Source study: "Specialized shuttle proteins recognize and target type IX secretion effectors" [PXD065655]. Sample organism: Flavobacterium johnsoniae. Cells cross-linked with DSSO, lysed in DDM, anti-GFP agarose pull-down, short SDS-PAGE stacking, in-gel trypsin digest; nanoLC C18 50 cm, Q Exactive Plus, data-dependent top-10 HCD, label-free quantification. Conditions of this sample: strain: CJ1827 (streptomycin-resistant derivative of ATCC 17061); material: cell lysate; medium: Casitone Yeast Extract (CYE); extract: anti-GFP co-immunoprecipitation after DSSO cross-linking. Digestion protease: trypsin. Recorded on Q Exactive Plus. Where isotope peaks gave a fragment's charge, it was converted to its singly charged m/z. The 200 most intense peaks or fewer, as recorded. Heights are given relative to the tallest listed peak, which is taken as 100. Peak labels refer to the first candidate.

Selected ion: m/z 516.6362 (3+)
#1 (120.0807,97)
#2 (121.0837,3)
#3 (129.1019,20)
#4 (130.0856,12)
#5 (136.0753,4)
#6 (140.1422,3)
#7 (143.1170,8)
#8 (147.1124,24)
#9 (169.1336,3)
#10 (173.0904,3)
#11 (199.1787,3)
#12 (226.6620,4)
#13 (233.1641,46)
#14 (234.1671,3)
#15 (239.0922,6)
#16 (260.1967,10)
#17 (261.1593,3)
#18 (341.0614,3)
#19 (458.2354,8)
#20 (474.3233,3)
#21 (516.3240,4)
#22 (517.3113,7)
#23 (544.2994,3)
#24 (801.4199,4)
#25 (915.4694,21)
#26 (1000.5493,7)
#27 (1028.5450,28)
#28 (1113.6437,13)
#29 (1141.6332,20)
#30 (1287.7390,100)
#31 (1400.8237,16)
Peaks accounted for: 147.11 = y1 +K; 260.20 = y2 +I; 474.32 = y4 +TL; 1287.74 = y11; 1400.82 = y12 +I; 261.16 = b2 +FI; 129.10 = y1-18; 130.09 = y1-17; 233.16 = a2; 120.08 = F immonium; 121.08 = F immonium+i; 234.17 = a2+i
Proposed peptide: FIGLRPNFETLIK (confidence 90%)
Mods: none | Formula: C74H118N18O18 | Error: -0.2 ppm | Explained intensity: 69% | Cleavages seen: 5 of 12 | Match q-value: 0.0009 | Stretches of unproven order: G3-E9, T10-L11